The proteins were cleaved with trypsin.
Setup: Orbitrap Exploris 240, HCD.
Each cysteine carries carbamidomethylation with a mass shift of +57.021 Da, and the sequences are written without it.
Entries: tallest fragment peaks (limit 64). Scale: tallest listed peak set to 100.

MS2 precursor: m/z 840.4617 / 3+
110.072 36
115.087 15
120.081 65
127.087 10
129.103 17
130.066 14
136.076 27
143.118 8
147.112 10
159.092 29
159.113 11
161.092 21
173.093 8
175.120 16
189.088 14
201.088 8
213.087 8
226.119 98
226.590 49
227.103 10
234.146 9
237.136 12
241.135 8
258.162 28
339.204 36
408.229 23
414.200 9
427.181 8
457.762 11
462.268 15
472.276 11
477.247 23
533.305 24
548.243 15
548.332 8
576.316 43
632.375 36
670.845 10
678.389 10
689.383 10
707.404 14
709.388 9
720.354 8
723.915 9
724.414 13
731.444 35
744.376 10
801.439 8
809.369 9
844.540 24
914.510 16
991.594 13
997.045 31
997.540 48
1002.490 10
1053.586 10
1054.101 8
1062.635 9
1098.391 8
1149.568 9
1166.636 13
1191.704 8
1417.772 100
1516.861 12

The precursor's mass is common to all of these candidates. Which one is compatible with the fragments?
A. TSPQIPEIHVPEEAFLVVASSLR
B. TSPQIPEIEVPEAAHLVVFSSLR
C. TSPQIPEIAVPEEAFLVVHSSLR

Answer: A

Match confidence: 0.99
Matched peaks:
110.072 H immonium
120.081 F immonium
161.092 a2
175.120 y1
189.088 b2
339.204 int PQI
414.200 b4
427.181 int PEEA
462.268 y4
477.247 int PEIH
533.305 y5
576.316 int PEIHV
632.375 y6
678.389 int PQIPEI
709.388 y13(2+)
731.444 y7
991.594 y9
997.045 y18(2+)
997.540 y18(2+) iso1
1053.586 y19(2+)
1062.635 y10
1417.772 y13